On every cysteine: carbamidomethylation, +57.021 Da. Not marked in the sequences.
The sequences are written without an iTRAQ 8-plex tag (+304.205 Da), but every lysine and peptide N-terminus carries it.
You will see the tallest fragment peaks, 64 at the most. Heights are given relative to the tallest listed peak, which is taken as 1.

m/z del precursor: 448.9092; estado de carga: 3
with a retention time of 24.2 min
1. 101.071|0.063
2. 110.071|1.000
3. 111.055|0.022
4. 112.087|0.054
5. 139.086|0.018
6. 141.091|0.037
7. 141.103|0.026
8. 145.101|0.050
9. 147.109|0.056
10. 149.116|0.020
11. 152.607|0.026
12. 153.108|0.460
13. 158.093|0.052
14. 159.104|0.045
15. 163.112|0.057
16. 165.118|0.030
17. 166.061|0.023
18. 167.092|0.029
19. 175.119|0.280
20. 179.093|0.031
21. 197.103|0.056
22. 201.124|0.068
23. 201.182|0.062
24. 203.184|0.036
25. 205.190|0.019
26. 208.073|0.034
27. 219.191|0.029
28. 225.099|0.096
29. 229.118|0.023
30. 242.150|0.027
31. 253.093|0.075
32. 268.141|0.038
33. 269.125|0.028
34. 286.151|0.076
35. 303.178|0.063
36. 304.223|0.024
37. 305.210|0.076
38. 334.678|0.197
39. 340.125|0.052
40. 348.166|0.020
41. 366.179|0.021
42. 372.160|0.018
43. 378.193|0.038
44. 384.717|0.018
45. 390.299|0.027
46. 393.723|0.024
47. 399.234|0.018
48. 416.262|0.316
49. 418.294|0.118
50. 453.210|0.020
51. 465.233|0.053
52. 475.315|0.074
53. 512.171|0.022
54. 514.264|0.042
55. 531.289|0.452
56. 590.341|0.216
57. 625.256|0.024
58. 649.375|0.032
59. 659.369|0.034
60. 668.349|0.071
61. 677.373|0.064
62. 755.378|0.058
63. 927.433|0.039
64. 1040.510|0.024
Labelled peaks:
mz,ion
110.071,H immonium
531.289,y4
416.262,y3
175.119,y1
590.341,b3
334.678,y5^2
418.294,b1
225.099,internal SH
286.151,y2-17
305.210,whole tag
253.093,internal HD
475.315,b2
668.349,y5
201.124,internal DL-28
677.373,b4
101.071,Q immonium
303.178,y2
755.378,y6
197.103,internal SH-28
112.087,R-17 immonium
465.233,b6^2
340.125,internal DSH
158.093,y1-17
514.264,y4-17
927.433,y8
378.193,y6^2
659.369,b4-18
390.299,a1
242.150,internal LQ
229.118,internal DL
366.179,internal HDL
453.210,internal SHDL
399.234,y3-17
Best candidate: LGDSHDLQR (0.99)
Modified residues: only the fixed ones; Formula: C49[13C]7H93N18[15N]O19; Mass error: -3.2 ppm; Share of listed intensity explained: 74%; Observed mass: 1343.706 Da; Order not fixed by the main ion series: none

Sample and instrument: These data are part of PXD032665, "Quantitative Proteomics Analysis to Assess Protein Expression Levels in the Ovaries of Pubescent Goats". In terms of species, the sample is from Capra hircus. The enzyme used for digestion was trypsin. Analysis was carried out on Q Exactive HF.